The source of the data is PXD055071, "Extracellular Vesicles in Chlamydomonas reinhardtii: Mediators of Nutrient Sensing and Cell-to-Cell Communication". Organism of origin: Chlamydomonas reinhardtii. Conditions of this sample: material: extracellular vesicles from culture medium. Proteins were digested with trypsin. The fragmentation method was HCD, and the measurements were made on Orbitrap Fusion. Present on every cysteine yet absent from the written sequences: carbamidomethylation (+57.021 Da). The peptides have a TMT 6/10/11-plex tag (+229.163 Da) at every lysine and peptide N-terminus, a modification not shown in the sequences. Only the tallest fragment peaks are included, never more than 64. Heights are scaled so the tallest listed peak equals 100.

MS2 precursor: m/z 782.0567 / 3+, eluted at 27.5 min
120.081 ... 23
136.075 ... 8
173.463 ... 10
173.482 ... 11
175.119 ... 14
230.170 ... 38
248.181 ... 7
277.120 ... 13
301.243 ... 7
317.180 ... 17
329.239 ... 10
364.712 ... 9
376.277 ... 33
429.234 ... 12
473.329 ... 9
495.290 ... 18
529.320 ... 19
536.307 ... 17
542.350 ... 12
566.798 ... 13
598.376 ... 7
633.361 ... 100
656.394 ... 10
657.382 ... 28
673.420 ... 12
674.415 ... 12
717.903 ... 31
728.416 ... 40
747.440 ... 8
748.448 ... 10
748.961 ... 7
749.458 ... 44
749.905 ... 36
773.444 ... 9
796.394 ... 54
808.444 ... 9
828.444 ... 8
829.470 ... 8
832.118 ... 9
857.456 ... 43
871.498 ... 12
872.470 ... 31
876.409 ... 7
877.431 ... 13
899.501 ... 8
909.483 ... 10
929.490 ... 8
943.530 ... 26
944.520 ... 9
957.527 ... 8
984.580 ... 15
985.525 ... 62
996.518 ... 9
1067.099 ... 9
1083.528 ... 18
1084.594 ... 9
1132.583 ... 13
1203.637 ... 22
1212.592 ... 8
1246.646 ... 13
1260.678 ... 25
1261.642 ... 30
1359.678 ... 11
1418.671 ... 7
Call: ALDQAEQFESSIM(diox)PCK
Reliability: 90%
Other candidates: n/a
Mods: dioxidation on M13 | Calculated monoisotopic mass: 2343.1492 Da | Precursor error: -0.4 ppm | Intensity explained: 51% | Bonds covered: 13 of 15 | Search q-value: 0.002 | Measured neutral mass: 2343.148 Da | Order not fixed by the main ion series: A1-D3
Matched peaks: 120.081: immonium F | 230.170: cleaved tag | 277.120: internal-FE | 317.180: y3(2+) | 376.277: y1 | 529.320: b3 | 536.307: y2 | 633.361: y3 | 657.382: b4 | 728.416: b5 | 796.394: y4 | 829.470: a6 | 857.456: b6 | 909.483: y5 | 957.527: a7 | 985.525: b7 | 996.518: y6 | 1083.528: y7 | 1132.583: b8 | 1212.592: y8 | 1261.642: b9 | 1418.671: b11-NH3